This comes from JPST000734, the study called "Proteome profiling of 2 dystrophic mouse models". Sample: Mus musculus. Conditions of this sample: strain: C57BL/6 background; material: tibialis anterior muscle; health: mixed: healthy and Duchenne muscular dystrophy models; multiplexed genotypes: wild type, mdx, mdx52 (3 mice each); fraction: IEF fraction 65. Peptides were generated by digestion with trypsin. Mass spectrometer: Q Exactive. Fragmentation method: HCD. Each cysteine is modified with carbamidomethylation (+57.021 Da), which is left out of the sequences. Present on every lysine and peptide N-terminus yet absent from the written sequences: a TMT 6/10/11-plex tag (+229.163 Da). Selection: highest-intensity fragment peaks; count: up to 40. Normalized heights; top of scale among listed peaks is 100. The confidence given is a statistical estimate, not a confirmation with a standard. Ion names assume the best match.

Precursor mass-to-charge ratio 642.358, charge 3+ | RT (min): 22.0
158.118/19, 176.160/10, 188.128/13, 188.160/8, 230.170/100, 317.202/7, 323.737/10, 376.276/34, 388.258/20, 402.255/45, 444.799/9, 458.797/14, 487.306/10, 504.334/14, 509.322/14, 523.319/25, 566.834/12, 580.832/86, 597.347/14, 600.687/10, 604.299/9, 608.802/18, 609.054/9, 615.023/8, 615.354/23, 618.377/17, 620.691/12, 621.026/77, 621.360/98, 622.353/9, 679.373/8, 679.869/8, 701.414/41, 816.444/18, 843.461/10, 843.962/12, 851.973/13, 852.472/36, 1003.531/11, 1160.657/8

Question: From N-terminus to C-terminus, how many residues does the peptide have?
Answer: 10 residues.

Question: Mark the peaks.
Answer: 376.276 y1 | 504.334 y2 | 618.377 y3 | 317.202 b1 | 402.255 b3²⁺ | 458.797 b4²⁺ | 523.319 b5²⁺ | 1160.657 b6 | 580.832 b6²⁺ | 487.306 y2-NH3 | 701.414 y4-CH4SO | 816.444 y5-CH4SO | 621.026 precursor-CH4SO³⁺ | 230.170 whole tag | 621.360 precursor-CH4SO³⁺ M+1

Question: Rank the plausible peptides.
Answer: {"SKELEDM[Oxidation]NQK": 0.99}

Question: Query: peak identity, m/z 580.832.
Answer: That peak, m/z 580.832, is b6²⁺: the first 6 residues (SKELED), charge 2+.

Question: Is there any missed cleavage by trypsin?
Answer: Missed cleavages: 1; C-terminal to K2.